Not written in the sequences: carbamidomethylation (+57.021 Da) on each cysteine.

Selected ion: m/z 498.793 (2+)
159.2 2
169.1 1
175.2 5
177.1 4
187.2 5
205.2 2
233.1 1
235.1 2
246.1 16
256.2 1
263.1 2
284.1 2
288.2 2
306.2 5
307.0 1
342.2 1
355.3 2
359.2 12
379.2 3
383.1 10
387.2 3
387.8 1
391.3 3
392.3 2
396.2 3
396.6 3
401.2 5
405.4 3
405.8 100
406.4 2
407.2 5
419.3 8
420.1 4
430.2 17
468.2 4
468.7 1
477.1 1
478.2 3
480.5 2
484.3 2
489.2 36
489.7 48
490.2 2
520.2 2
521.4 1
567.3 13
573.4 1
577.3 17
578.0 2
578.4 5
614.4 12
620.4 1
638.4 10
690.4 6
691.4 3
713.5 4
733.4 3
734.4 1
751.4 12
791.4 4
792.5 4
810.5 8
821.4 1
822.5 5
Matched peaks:
175.2: y1
187.2: b2
246.1: y2
355.3: a4
359.2: y3
383.1: b4
405.8: y8(2+)
430.2: y4
478.2: b5-H2O
484.3: y5-NH3
489.7: precursor-H2O(2+)
567.3: b6
614.4: y6
638.4: b7
713.5: y7
733.4: b8-H2O
734.4: b8-H2O 13C
751.4: b8
810.5: y8
822.5: b9
Candidates, best first:
1. DAPVLAALAR (0.99)
Chemical formula: C44H77N13O13 | Matched intensity: 64% | Bonds covered: 7 of 9 | From protein: Mannosyltransferase (AB1Y20_017090, A0AB34I9Z0) | Organism: Prymnesium parvum | Neutral mass: 995.571 Da | Residues whose order the peaks leave open: D1-A2, L5-A6

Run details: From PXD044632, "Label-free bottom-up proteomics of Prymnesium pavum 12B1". Sample source (organism): Prymnesium parvum. Sample conditions: strain: 12B1; material: lyophilized cell pellet; extract: tryptic peptides (urea/SDS lysate). Cleaved with trypsin. Acquired on Orbitrap Fusion with CID. The fragment scans are low resolution (about ±0.5 m/z).